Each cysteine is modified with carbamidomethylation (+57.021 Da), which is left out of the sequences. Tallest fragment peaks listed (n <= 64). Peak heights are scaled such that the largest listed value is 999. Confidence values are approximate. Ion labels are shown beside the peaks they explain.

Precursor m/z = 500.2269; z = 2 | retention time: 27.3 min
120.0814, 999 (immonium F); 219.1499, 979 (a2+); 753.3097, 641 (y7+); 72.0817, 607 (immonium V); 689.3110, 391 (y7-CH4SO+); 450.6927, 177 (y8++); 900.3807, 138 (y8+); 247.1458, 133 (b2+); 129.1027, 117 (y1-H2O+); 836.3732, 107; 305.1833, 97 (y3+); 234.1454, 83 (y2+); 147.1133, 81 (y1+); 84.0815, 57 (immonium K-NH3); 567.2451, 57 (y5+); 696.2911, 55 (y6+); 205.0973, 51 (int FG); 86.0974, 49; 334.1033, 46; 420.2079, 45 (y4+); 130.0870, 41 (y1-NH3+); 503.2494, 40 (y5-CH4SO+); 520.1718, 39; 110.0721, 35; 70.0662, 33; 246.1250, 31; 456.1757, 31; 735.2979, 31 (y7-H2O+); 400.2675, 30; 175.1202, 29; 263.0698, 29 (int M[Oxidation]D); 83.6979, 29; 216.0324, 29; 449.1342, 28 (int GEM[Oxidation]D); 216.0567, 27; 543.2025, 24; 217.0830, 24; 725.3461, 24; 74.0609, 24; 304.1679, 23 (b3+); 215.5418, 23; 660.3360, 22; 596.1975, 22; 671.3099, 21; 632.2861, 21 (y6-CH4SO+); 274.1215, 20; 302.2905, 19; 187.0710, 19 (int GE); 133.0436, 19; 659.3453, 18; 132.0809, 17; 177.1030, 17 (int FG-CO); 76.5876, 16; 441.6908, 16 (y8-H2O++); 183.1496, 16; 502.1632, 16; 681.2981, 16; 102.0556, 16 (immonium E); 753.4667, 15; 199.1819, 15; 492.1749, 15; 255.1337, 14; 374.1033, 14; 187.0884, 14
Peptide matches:
  VFGEM[Oxidation]DASK: confident
Precursor mass error: +1.3 ppm
Backbone bonds with an ion: 8 of 8
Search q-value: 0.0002
Protein's organism: Ectocarpus siliculosus

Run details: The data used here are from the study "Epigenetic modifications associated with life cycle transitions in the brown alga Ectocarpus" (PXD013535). The sample was sourced from Ectocarpus siliculosus. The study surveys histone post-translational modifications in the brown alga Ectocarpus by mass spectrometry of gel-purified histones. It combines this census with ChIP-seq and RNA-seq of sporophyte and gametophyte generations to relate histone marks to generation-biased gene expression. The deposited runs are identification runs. Recorded for this sample: strain: Ec32; material: histones from isolated nuclei; extract: acid-extracted histones, SDS-PAGE gel band, protease digest. Proteins were subjected to digestion with trypsin. Acquisition: HCD on Q Exactive HF-X.